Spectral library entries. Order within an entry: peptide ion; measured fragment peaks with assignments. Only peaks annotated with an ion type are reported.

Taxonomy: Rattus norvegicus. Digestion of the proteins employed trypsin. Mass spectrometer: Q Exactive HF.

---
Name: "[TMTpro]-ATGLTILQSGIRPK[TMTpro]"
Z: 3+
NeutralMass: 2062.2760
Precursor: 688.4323
mz: [305.21,348.26,376.25,451.32,477.30,534.32,548.37,619.41,647.40,704.47,730.44,748.45,843.53,857.55,861.54,874.58,944.58,961.61,974.62,1072.64,1089.67,1102.68,1185.72,1202.75,1315.84,1416.89,1515.92,1529.97,1586.99,1688.04]
intensity: [26,13,34,26,14,13,100,6,24,8,18,52,10,8,27,14,16,36,17,11,47,6,6,79,39,66,21,14,43,70]
annotation: ["tag ion","a1","b1","y1","b2","b3","y2","a4","b4","y3","b5-H2O","b5","b6-H2O","y5-NH3","b6","y5","y6-NH3","y6","b7","y7-NH3","y7","b8","y8-NH3","y8","y9","y10","b12","y11","y12","y13"]
How sure: very high

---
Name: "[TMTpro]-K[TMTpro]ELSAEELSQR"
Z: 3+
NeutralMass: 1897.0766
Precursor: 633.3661
mz: [158.09,175.12,286.15,305.21,373.18,390.21,503.29,569.36,737.52,761.38,832.41,866.56,919.45,979.64,1032.53,1066.67,1161.57,1266.75,1367.80,1395.80,1508.88,1595.91,1898.08]
intensity: [2,11,2,4,2,2,9,2,2,3,4,5,10,3,9,4,10,8,3,19,5,3,100]
annotation: ["y1-NH3","y1","y2-NH3","tag ion","y3-NH3","y3","y4","b5^2","b1","y6","y7","b2","y8","b3","y9","b4","y10","b6","a7","b7","b8","b9","prec"]
How sure: very high